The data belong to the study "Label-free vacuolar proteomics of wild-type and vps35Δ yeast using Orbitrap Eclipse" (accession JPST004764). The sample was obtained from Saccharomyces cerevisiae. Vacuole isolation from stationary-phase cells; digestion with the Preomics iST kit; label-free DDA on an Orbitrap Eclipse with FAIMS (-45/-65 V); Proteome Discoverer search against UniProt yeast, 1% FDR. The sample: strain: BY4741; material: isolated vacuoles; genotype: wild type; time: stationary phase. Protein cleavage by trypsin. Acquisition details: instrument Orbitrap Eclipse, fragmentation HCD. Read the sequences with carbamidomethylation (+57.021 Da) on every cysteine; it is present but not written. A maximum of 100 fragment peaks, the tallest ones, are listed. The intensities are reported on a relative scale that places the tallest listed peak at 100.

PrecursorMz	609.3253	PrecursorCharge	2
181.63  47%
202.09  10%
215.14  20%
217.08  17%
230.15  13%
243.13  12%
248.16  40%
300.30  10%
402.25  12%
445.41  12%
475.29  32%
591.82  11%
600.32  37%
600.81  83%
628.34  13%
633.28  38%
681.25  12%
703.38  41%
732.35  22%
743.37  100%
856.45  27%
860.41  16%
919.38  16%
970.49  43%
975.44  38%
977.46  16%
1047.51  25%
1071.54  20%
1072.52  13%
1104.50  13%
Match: RGATEIDLNTK, probability 98%
Mods: none | Molecular formula: C50H88N16O19 | Precursor error: -4.2 ppm | Cleavages seen: 5 of 10 | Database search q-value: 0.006 | Source protein: Probable ATP-dependent permease (ADP1, P25371) | Protein positions: 717-727 | Neutral mass: 1216.636 Da | Residues the ladder does not order: R1-I6
Assignments: 230.15 = y2-H2O, 248.16 = y2, 475.29 = y4, 600.32 = parent-H2O++, 600.81 = parent-NH3++, 628.34 = b6, 743.37 = b7, 856.45 = b8, 970.49 = b9, 1071.54 = b10
Looks chimeric with: LEDQVAEEER/2 at m/z 609.28, with 243.13 = b2, 633.28 = y5, 732.35 = y6, 860.41 = y7, 975.44 = y8